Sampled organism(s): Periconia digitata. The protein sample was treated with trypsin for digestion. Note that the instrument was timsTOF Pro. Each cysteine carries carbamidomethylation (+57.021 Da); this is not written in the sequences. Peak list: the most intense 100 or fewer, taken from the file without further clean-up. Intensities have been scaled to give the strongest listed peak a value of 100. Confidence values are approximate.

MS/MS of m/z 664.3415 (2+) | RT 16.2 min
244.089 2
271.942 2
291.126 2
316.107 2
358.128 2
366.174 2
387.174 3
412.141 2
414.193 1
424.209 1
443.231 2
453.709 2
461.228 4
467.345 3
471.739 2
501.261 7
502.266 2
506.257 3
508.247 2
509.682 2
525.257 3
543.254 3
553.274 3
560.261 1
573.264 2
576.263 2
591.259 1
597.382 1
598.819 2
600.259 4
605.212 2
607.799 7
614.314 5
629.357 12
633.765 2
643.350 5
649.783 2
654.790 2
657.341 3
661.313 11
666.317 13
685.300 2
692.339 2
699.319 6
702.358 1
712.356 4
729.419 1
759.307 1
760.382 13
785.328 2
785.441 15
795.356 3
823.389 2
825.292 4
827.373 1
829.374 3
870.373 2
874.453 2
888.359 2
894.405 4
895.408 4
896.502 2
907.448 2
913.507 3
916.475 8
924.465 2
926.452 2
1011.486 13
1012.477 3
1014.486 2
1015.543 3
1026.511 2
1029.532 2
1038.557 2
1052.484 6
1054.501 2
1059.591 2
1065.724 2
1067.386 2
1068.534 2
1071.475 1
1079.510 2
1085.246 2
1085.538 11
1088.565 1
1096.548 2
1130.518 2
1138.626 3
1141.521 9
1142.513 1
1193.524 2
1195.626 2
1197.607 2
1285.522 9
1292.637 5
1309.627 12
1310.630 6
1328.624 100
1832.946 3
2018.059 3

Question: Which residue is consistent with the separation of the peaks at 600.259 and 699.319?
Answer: A residue mass of 99.068, that of valine (V), matches the observed gap of 99.060.

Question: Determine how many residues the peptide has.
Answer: A total of 13 residues.

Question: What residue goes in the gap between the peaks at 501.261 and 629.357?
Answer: They sit 128.096 apart, and that matches lysine (K) (residue mass 128.095).

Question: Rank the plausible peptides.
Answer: LEGDQGVKPITGN - 0.99

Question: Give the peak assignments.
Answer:
291.126 → y3
501.261 → y5
502.266 → y5+i
506.257 → y10-NH3(2+)
600.259 → b6
607.799 → y12(2+)
629.357 → y6
699.319 → b7
785.441 → y8
907.448 → b9-NH3
913.507 → y9
924.465 → b9
1011.486 → y10-NH3
1068.534 → y11-NH3
1085.538 → y11
1138.626 → b11
1195.626 → b12